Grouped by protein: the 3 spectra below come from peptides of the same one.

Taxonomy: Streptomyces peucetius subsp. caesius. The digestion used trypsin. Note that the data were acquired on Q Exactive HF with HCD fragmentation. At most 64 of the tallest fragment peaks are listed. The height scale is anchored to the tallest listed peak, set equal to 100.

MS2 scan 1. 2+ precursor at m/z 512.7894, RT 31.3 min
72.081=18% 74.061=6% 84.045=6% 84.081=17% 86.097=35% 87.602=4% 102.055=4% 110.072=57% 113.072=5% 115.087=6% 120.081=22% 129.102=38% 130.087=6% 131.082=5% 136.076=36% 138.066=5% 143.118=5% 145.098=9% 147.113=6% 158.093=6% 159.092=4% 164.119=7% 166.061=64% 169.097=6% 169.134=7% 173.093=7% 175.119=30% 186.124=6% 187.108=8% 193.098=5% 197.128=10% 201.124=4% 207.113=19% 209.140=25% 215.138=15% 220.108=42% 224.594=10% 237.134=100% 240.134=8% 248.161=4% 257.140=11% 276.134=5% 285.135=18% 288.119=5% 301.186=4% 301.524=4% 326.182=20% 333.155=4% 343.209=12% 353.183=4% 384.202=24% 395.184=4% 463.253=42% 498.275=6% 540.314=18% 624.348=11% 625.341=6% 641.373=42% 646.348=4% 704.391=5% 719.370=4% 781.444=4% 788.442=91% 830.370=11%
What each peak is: b2 = 237.134 | y7 = 788.442 | H immonium = 110.072 | y8^2+ = 463.253 | y6 = 641.373 | L/I immonium = 86.097 | y1 = 175.119 | a2 = 209.140 | b3 = 384.202 | F immonium = 120.081 | y3-NH3 = 326.182 | V immonium = 72.081 | internal HF = 285.135 | y3 = 343.209 | internal HF-CO = 257.140 | y6-NH3 = 624.348 | Q-NH3 immonium = 84.045 | y1-NH3 = 158.093 | internal PA = 169.097 | internal FQ = 276.134 | internal FQG = 333.155
What it could be:
- VHFQGLPAR (prob. 99%)

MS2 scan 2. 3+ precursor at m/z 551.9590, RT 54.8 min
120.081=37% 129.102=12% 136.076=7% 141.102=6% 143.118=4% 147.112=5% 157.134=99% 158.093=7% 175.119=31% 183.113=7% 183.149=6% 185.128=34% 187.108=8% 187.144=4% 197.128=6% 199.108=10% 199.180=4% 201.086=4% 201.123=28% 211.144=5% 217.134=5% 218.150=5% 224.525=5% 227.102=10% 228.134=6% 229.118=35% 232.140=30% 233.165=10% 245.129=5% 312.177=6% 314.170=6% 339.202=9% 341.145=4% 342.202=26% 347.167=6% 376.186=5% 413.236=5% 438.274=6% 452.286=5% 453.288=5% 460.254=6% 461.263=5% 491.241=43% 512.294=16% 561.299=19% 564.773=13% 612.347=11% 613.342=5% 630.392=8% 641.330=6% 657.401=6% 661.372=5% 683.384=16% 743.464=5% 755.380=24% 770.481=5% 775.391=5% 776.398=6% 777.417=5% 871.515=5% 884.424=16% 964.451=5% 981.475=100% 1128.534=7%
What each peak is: y8 = 981.475 | a2 = 157.134 | y8^2+ = 491.241 | F immonium = 120.081 | internal LD = 229.118 | b2 = 185.128 | y1 = 175.119 | internal SL = 201.123 | internal ILD = 342.202 | y6 = 755.380 | y7 = 884.424 | y4 = 512.294 | y9^2+ = 564.773 | internal PE-CO = 199.108 | internal PE = 227.102 | y1-NH3 = 158.093 | internal SL-H2O = 183.113 | y9 = 1128.534 | y2 = 312.177 | y5 = 641.330 | b4 = 413.236 | y8-NH3 = 964.451 | internal DLF = 376.186 | internal FP = 245.129 | internal FP-CO = 217.134 | internal PEN = 341.145
What it could be:
- AILDLFPENESLHR (prob. 99%)
Further peaks fit a co-eluting peptide: LPIQVPAGVDVTIDGR, 3+, precursor 550.65. Ions: b2 = 211.144 | y2 = 232.140 | y3 = 347.167 | b4 = 452.286 | y4 = 460.254 | y5 = 561.299 | y7 = 775.391

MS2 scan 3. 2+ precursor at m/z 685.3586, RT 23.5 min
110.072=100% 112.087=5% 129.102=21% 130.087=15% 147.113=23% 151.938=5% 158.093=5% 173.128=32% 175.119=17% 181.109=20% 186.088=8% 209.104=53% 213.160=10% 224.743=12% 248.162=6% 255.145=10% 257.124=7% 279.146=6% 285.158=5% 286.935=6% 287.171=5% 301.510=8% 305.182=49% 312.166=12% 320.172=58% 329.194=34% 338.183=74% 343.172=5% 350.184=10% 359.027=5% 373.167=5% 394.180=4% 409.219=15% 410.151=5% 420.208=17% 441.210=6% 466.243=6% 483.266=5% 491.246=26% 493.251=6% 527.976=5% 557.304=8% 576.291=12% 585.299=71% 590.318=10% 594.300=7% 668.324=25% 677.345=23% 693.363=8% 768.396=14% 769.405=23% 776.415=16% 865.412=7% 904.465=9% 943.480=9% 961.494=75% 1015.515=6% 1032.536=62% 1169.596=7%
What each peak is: H immonium = 110.072 | y10 = 961.494 | b3 = 338.183 | y12^2+ = 585.299 | y11 = 1032.536 | b3-H2O = 320.172 | internal HA = 209.104 | y3 = 305.182 | a2 = 173.128 | y5 = 491.246 | y1 = 147.113 | y7 = 677.345 | y1-H2O = 129.102 | internal HA-CO = 181.109 | y4 = 420.208 | y8 = 776.415 | b4 = 409.219 | y1-NH3 = 130.087 | b6-H2O = 576.291 | y6 = 590.318 | y10-H2O = 943.480 | y9 = 904.465 | internal GQ = 186.088 | b7 = 693.363 | internal AGQ = 257.124 | b6 = 594.300 | y12 = 1169.596 | y11-NH3 = 1015.515 | b5 = 466.243 | y2 = 248.162 | y3-H2O = 287.171 | internal GQ-CO = 158.093 | internal HAGQ = 394.180
What it could be:
- SIHAGQVSVADGTK (prob. 99%)

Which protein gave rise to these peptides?
Urocanate hydratase (hutU, A0ABY6I677).

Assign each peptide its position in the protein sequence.
AILDLFPENESLHR (373-386), VHFQGLPAR (395-403), SIHAGQVSVADGTK (493-506).

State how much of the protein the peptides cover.
37 out of 554 residues (7%).